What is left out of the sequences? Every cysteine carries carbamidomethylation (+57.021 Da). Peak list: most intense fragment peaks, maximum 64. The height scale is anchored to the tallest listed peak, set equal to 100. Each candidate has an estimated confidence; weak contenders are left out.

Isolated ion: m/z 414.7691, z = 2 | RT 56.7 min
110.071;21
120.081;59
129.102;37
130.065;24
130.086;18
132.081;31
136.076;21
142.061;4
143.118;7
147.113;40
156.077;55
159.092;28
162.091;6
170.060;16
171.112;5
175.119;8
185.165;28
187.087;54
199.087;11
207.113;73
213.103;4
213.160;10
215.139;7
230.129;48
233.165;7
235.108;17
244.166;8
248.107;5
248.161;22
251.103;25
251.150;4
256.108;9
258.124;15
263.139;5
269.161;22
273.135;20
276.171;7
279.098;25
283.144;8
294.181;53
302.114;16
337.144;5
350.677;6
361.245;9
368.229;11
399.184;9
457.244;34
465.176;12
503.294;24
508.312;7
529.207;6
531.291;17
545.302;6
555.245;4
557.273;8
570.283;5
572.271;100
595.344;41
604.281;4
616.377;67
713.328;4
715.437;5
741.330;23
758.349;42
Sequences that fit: {"IVLAERK": "65%", "none of these": "35%"}
What each peak is:
ion	m/z
y_1-18	129.102
y_1-17	130.086
y_1	147.113
a_2	185.165
b_2	213.160
y_4	503.294
b_5-18	508.312
y_5	616.377

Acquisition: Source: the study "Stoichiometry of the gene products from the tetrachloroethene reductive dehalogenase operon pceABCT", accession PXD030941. Enzyme used for proteolysis: trypsin. Source instrument: Orbitrap Exploris 480.